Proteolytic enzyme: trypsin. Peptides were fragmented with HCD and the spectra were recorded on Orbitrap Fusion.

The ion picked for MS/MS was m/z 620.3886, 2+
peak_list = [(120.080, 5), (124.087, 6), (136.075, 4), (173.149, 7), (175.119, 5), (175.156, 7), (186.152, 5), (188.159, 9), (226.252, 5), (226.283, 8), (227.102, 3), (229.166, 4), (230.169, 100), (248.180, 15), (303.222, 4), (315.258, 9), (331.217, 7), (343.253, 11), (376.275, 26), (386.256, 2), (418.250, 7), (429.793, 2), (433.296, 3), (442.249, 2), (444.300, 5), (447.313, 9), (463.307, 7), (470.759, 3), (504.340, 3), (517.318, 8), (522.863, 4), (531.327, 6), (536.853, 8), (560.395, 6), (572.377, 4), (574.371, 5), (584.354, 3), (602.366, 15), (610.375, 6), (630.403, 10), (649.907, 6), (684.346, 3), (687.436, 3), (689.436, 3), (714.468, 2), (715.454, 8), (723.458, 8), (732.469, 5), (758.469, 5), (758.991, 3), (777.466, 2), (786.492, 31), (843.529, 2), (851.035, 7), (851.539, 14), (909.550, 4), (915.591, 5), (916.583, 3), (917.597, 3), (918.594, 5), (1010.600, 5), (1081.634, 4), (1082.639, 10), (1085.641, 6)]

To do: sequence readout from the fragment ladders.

The neutral mass calculated from the precursor m/z 620.3886 and charge 2+ is 1238.763 Da.

y series, read from the C-terminus, beginning at water plus a proton (19.018):
y1 376.275: +357.257 = K(+229.16)
y2 463.307: +87.032 = S
y3 610.375: +147.068 = F
y4 723.458: +113.083 = L/I
y? 909.550: +186.092 = tentatively W, or S + V, order unknown
Difference between MH+ and the last y ion: 330.22 = T with the terminal +229.16

The b ions, taken from the N-terminus, build up from a proton (1.007):
b1 331.217: +330.210 = T with the terminal +229.16
b2 418.250: +87.033 = S
b3 517.318: +99.068 = V
b4 630.403: +113.085 = L/I
b5 777.466: +147.063 = F
Delta (MH+ - H2O - last b): 444.29 = tentatively K(+229.16) + S, order unknown

Record: peptide [+229.1629]-TSVLFSK[+229.1629], matched; mass 1238.764 Da, calculated. Telling L from I takes more than these masses.

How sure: 98%
Annotated peaks: {"230.169": "cleaved tag", "376.275": "y1", "630.403": "b4", "517.318": "b3", "723.458": "y4", "418.250": "b2", "331.217": "b1", "463.307": "y2", "610.375": "y3", "120.080": "Imm-F", "909.550": "y6", "303.222": "a1", "777.466": "b5"}